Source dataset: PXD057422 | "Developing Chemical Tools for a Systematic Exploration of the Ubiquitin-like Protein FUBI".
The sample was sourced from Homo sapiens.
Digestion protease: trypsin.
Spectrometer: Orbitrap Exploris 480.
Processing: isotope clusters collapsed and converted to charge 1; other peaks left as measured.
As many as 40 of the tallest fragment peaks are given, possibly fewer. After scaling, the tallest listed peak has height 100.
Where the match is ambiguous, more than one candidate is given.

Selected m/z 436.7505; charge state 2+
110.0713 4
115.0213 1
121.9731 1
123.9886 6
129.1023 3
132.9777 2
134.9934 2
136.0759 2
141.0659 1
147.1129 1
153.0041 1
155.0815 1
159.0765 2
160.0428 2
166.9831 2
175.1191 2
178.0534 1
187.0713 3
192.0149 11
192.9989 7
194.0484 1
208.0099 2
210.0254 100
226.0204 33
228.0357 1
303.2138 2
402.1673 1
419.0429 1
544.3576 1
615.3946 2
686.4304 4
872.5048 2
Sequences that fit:
  GEAAVRAAK | 0.80
Peak assignments: 147.1129 y1+, 544.3576 y5+, 615.3946 y6+, 686.4304 y7+, 187.0713 b2+, 129.1023 y1-H2O+, 159.0765 a2+